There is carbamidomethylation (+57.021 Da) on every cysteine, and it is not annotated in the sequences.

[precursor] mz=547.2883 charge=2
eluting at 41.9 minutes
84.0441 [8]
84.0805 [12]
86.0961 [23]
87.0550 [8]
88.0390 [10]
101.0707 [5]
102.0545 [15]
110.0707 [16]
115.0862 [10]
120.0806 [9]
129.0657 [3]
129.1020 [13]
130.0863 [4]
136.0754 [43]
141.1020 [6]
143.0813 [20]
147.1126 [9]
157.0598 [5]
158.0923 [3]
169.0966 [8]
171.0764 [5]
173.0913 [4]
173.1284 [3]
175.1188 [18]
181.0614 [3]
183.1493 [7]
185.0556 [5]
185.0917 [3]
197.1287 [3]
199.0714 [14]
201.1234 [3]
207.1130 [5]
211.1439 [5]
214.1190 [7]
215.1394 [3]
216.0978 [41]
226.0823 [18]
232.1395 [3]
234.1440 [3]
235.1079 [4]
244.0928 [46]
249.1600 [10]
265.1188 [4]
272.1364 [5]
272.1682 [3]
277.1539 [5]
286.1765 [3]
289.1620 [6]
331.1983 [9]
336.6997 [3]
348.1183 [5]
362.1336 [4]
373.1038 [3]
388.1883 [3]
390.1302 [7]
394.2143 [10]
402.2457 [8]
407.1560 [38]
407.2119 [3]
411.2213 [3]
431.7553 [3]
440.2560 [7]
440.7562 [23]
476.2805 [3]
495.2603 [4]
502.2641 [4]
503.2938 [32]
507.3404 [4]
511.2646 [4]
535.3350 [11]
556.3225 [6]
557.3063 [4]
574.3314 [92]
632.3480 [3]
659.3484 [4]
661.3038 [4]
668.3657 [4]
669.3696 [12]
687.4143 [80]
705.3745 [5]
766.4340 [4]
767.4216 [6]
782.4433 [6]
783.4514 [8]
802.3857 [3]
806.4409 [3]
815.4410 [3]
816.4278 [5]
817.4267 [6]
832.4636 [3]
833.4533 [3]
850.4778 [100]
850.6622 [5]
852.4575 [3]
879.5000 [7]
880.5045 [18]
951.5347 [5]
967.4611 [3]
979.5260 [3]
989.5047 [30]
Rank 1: NEYLATLNR
Est. probability: 99%
Other contenders: none found
Modifications: none; Precursor error: +5.2 ppm; Explained intensity: 58%; Precursor neutral mass: 1092.562 Da; Order not fixed by the main ion series: none
Annotation: {"y1": 175.1188, "y2": 289.1620, "y3": 402.2457, "y4": 503.2938, "y5": 574.3314, "y6": 687.4143, "y7": 850.4778, "y8": 979.5260, "b2": 244.0928, "b3": 407.1560, "y1-NH3": 158.0923, "y2-NH3": 272.1364, "y5-H2O": 556.3225, "y5-NH3": 557.3063, "y7-H2O": 832.4636, "y7-NH3": 833.4533, "b2-H2O": 226.0823, "b3-NH3": 390.1302, "a1": 87.0550, "a2": 216.0978, "internal-AT": 173.0913, "internal-TL-H2O": 197.1287, "internal-TL": 215.1394, "internal-YL-CO": 249.1600, "internal-YL": 277.1539, "internal-LAT": 286.1765, "E-H2O immonium": 84.0441, "L/I immonium": 86.0961, "E immonium": 102.0545, "Y immonium": 136.0754}

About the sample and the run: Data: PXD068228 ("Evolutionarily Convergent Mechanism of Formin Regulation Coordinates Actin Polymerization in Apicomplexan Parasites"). The sample was prepared from Toxoplasma gondii ME49. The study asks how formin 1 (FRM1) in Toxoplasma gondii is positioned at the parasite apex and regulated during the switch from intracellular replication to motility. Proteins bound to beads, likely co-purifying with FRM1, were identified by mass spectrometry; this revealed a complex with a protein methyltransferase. Recorded for this sample: strain: ME49; extract: in-gel tryptic digest. Digestion of the proteins employed trypsin. Spectra from Orbitrap Eclipse.